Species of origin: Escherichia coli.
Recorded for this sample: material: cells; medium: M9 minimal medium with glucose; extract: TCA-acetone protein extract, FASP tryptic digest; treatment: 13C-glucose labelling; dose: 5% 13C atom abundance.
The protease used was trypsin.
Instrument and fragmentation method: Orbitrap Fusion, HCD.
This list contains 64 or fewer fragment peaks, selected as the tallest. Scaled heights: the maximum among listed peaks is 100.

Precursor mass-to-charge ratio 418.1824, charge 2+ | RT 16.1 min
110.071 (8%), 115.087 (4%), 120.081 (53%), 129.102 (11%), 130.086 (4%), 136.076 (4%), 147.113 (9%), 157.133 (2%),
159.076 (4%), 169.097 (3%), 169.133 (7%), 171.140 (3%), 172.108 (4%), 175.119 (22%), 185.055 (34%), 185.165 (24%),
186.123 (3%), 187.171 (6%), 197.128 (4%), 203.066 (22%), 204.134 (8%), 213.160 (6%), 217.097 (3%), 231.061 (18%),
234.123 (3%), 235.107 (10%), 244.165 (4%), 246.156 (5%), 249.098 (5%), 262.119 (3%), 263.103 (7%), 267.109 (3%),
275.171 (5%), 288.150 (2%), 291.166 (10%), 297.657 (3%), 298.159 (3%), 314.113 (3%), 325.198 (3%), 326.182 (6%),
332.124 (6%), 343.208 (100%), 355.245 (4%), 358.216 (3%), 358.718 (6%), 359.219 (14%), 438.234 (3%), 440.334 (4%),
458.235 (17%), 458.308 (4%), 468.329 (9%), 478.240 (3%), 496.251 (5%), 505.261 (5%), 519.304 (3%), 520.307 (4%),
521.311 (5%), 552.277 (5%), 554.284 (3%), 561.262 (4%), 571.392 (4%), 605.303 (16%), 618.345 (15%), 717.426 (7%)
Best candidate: DDFDPAR [99%]
Chemical formula: C35H50N10O14
Error: -0.7 ppm
Intensity explained: 47%
Fragment annotation: imm. F 120.081, internal PA 169.097, y1 175.119, a2 203.066, b2 231.061, internal DF-CO 235.107, y2 246.156, internal DF 263.103, y3-H2O 325.198, y3-NH3 326.182, y3 343.208, y4 458.235, y5 605.303